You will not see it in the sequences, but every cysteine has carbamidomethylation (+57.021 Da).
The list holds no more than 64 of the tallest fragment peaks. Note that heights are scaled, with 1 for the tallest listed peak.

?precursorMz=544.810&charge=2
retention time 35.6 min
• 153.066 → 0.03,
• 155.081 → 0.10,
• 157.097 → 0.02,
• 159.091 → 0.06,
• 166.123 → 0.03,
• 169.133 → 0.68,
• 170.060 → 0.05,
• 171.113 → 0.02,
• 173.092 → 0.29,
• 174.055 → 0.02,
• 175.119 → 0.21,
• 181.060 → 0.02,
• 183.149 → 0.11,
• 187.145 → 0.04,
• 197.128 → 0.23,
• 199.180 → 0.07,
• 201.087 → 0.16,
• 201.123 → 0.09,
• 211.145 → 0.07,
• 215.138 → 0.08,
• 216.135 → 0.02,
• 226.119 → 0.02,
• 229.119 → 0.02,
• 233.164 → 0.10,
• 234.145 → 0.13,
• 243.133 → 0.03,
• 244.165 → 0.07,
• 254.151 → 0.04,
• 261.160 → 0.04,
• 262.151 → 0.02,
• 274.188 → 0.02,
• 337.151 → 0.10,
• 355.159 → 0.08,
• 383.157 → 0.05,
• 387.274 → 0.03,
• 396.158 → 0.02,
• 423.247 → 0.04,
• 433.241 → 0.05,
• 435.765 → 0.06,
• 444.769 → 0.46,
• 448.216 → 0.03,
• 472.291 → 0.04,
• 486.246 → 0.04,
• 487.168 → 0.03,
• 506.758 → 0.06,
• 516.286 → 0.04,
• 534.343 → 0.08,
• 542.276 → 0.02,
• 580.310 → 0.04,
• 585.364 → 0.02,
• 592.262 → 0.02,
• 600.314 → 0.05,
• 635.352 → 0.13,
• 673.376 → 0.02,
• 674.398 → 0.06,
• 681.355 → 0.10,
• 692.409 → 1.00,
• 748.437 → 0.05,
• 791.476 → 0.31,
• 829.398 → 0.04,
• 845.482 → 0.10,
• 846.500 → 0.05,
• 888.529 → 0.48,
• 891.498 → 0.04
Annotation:
m/z 175.119: y1 +R
m/z 274.188: y2 +V
m/z 387.274: y3 +L
m/z 534.343: y4 +F
m/z 692.409: y6 +GT
m/z 791.476: y7 +V
m/z 888.529: y8 +P
m/z 444.769: y8(2+)
m/z 201.087: b2 +AE
m/z 674.398: y6-H2O
m/z 435.765: y8-H2O(2+)
m/z 173.092: a2
m/z 157.097: VG internal
m/z 169.133: PV-CO internal
m/z 197.128: PV internal
m/z 233.164: FL-CO internal
m/z 254.151: PVG internal
m/z 261.160: FL internal
Candidate: AEPVGTFLVR
Confidence in the match: confident, 99%
Mods: none | Formula: C50H81N13O14 | Matched intensity: 65% | Bonds covered: 7 of 9 | From protein: Suppressor of cytokine signaling 1 (SOCS1, O15524) | Protein's organism: Homo sapiens | Residues the ladder does not order: A1-E2, G5-T6

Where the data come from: Sample source (organism): Homo sapiens. The study examines how the apoptosis signal-regulating kinase (ASK1, ASK2, ASK3) signalosome assembles and what its stoichiometry is in human cells under stress from the lipid electrophile 4-hydroxynonenal (HNE). Tagged and endogenous ASK proteins were immunoprecipitated from cells treated with HNE or ethanol vehicle, with control pull-downs and ASK1 siRNA knockdown, then analysed by targeted mass spectrometry with calibration curves. Complexes were also separated by size exclusion chromatography. Sample conditions: method: parallel reaction monitoring; tag: HA. The proteins had been digested by trypsin. Fragmentation: HCD.